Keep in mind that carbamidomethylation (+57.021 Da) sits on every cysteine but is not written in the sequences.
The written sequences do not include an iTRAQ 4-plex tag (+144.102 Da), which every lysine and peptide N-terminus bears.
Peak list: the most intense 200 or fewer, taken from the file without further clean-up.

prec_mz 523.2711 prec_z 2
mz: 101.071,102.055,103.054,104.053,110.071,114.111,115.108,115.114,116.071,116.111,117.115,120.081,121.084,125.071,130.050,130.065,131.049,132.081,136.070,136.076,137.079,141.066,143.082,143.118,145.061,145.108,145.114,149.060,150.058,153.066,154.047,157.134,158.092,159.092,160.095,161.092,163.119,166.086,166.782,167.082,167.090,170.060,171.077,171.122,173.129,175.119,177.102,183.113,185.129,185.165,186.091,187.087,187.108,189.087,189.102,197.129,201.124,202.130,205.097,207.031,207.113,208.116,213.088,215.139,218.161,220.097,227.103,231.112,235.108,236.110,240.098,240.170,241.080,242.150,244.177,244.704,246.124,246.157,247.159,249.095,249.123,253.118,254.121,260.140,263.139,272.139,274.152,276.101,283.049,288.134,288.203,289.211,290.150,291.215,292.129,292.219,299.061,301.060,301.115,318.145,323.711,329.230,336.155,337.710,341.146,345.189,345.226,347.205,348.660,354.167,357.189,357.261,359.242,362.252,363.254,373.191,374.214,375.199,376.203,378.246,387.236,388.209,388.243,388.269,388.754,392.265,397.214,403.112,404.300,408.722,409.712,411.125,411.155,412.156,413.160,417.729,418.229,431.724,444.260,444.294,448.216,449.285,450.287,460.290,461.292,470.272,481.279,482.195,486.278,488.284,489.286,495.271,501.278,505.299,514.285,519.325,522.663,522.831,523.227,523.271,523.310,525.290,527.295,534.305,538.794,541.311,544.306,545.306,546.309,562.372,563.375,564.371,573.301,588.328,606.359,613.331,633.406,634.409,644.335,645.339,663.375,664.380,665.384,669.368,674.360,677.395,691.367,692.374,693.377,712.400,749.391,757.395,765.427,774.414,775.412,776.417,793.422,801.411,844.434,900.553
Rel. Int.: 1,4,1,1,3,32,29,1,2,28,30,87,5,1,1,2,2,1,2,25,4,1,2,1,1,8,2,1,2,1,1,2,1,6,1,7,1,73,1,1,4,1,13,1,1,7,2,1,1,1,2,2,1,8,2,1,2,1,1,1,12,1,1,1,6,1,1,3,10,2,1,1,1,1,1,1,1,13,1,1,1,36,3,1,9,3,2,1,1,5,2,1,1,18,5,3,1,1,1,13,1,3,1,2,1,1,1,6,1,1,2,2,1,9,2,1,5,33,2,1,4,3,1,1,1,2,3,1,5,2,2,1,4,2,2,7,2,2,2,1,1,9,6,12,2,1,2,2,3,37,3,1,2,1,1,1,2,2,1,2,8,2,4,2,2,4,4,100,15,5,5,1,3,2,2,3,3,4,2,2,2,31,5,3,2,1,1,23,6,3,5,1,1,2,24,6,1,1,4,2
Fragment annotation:
Imm-E 102.055
reporter ion 114.111
reporter ion 115.108
reporter ion 115.114
reporter ion 116.111
reporter ion 117.115
Imm-F 120.081
Imm-F M+1 121.084
intact tag 145.108
TS-CO internal 161.092
y1 166.086
y1 M+1 167.090
TS-H2O internal 171.077
GF-CO internal 177.102
TS internal 189.087
GF internal 205.097
a1 218.161
FT-H2O internal 231.112
y2-H2O 235.108
y2-H2O M+1 236.110
b1 246.157
b1 M+1 247.159
FT internal 249.123
y2 253.118
y2 M+1 254.121
y3-H2O 336.155
a2 347.205
y3 354.167
b2-H2O 357.189
b2 375.199
b2 M+1 376.203
a3 460.290
a3 M+1 461.292
b3-H2O 470.272
b3 488.284
b3 M+1 489.286
p^2 523.271
b4-H2O 527.295
b4 545.306
b4 M+1 546.309
a5 664.380
a5 M+1 665.384
b5-H2O 674.360
b5 692.374
b5 M+1 693.377
a6 765.427
b6-H2O 775.412
b6-H2O M+1 776.417
b6 793.422
Proposed peptide: TELGFTSF, probability 99%
Modified residues: only the fixed ones
Calculated mass: 1044.5250 Da
Precursor mass error: +2.6 ppm
Share of listed intensity explained: 66%
Backbone bonds with an ion: 7 of 7
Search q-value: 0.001
From protein: Protein disulfide-isomerase A5 (Pdia5, Q921X9)
Position in protein: 491-498
Specificity: one end was not made by the enzyme
Order not fixed by the main ion series: none

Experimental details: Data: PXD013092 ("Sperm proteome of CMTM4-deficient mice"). Sample species: Mus musculus. Recorded for this sample: material: sperm; itraq mix: Cmtm4 knockout and wild type. Proteolytic enzyme: trypsin. For these measurements the instrument was Q Exactive.